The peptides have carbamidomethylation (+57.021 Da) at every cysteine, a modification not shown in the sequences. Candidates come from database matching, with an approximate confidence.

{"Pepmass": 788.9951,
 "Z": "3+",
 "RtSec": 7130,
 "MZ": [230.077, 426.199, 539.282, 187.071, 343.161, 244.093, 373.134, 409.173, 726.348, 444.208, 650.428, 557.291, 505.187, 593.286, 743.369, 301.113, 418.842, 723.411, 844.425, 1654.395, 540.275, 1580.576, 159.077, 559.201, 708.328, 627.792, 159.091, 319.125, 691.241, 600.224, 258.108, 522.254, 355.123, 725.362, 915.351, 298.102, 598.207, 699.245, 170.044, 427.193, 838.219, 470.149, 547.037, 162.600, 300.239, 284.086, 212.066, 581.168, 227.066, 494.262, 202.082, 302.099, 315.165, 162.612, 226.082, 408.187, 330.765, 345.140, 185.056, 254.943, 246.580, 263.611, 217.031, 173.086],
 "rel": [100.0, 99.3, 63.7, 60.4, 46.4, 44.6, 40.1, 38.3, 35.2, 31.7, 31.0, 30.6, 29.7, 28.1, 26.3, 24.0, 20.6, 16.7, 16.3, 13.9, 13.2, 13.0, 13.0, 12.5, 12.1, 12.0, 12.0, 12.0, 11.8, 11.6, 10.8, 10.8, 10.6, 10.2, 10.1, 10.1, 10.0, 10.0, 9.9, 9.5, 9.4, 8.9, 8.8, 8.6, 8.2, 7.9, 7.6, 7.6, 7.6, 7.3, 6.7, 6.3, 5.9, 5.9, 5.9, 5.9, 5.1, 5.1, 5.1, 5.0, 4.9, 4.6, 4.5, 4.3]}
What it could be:
  DNLTLWTSENQGDEADAGEGEN | 0.90
Modified residues: none
Calculated monoisotopic mass: 2363.9626 Da
Precursor mass error: +0.4 ppm
Bond coverage: 8 of 21
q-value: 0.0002
From protein: 14-3-3 protein beta/alpha-A (LOC113050233, A0A6P6K944)
Measured neutral mass: 2363.963 Da
Assignments: 159.08 -> int. AD-CO; 159.09 -> imm. W; 187.07 -> int. AD; 202.08 -> a2; 212.07 -> b2-H2O; 230.08 -> b2; 244.09 -> y2-H2O; 258.11 -> int. ADA; 301.11 -> y3-H2O; 302.10 -> y3-NH3; 315.17 -> a3; 319.13 -> y3; 343.16 -> b3; 373.13 -> int. GDEA; 426.20 -> b4-H2O; 444.21 -> b4; 505.19 -> y5; 539.28 -> b5-H2O; 557.29 -> b5; 559.20 -> y6-NH3; 725.36 -> b6-H2O; 726.35 -> b6-NH3; 743.37 -> b6; 844.43 -> b7

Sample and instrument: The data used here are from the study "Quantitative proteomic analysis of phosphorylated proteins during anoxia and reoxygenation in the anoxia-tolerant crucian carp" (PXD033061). The origin of the sample is Carassius carassius. The sample: material: brain; extract: phosphopeptides (TiO2 enrichment). Proteolytic enzyme: trypsin. Instrument = Q Exactive.